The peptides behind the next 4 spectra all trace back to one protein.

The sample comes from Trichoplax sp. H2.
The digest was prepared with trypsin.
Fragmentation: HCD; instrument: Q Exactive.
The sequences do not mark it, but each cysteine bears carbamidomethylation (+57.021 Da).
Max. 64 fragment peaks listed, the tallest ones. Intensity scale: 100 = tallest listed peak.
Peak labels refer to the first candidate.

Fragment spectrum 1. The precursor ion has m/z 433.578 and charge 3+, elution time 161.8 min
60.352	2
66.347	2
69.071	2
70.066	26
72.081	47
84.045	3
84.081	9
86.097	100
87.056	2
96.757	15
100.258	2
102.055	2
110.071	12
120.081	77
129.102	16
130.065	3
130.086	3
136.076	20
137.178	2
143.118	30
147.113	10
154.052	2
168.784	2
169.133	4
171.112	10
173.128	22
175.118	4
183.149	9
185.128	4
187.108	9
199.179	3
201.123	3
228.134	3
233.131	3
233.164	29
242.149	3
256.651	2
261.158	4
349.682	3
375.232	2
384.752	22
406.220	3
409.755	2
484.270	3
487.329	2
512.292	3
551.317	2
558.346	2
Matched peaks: 175.118 = y1 +R, 375.232 = y3 +TV, 512.292 = y4 +H, 256.651 = y4++, 349.682 = y6++ +AD, 406.220 = y7++ +L, 484.270 = y9++ +VG, 261.158 = b2 +FL, 233.164 = a2, 143.118 = internal-AV-CO, 171.112 = internal-AV, 173.128 = internal-TV-CO, 185.128 = internal-LA, 201.123 = internal-TV, 228.134 = internal-AVG, 242.149 = internal-GLA, 72.081 = imm(V), 86.097 = imm(L/I), 110.071 = imm(H), 120.081 = imm(F)
Call: FLAVGLADHTVR
Assignment confidence: 99%
Other contenders: none

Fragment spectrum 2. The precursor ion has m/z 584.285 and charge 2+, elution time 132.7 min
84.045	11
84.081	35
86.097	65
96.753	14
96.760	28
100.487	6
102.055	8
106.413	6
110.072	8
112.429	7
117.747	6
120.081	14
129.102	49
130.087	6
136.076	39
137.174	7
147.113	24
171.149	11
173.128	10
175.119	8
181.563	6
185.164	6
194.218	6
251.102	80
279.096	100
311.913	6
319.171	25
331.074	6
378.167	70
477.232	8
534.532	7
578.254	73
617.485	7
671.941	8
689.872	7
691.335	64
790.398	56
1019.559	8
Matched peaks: 175.119 = y1 +R, 319.171 = y3 +SG, 578.254 = y6 +GSD, 691.335 = y7 +I, 790.398 = y8 +V, 279.096 = b2 +DY, 378.167 = b3 +V, 477.232 = b4 +V, 251.102 = a2, 86.097 = imm(L/I), 136.076 = imm(Y)
Call: DYVVIGSDSGR
Assignment confidence: 99%
Other contenders: none

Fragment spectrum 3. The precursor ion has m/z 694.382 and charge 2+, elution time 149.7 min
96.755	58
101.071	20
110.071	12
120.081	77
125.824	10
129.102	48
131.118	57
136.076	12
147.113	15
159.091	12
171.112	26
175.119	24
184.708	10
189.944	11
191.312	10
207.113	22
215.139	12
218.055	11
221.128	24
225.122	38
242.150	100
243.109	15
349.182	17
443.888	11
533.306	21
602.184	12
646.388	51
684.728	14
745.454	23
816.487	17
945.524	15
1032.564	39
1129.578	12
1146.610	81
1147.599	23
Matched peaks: 175.119 = y1 +R, 349.182 = y3 +SS, 533.306 = y5 +AI, 646.388 = y6 +L, 745.454 = y7 +V, 816.487 = y8 +A, 945.524 = y9 +E, 1032.564 = y10 +S, 1146.610 = y11 +N, 242.150 = b2 +IQ, 1129.578 = y11-NH3, 225.122 = b2-NH3, 171.112 = internal-AV, 243.109 = internal-QN, 101.071 = imm(Q)
Call: IQNSEAVLAISSR
Assignment confidence: 99%
Other contenders: none

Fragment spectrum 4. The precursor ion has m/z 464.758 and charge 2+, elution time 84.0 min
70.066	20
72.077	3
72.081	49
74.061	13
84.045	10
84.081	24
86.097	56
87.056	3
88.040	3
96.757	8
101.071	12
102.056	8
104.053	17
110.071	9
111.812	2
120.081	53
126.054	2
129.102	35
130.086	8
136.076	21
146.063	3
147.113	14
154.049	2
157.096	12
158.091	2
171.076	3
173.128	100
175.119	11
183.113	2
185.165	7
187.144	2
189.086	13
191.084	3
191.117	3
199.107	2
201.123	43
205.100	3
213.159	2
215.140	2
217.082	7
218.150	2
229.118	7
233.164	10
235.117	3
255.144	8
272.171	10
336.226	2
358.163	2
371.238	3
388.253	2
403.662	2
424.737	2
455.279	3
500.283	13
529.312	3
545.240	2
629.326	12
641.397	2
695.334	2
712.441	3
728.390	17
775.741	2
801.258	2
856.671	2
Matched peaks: 175.119 = y1 +R, 272.171 = y2 +P, 371.238 = y3 +V, 500.283 = y4 +E, 629.326 = y5 +E, 728.390 = y6 +V, 201.123 = b2 +TV, 158.091 = y1-NH3, 255.144 = y2-NH3, 183.113 = b2-H2O, 74.061 = a1, 173.128 = a2, 229.118 = internal-VE, 358.163 = internal-VEE, 70.066 = imm(P), 72.081 = imm(V), 84.045 = imm(E-H2O), 102.056 = imm(E)
Call: TVVEEVPR
Assignment confidence: 99%
Other contenders: none

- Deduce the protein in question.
  Splicing factor 3B subunit 3 (TRIADDRAFT_49802, B3RJF1, Trichoplax adhaerens).

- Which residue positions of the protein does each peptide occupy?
  DYVVIGSDSGR (76-86), FLAVGLADHTVR (604-615), IQNSEAVLAISSR (704-716), TVVEEVPR (934-941).

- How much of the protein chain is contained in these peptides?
  Of 1208 residues, they cover 44 (4%).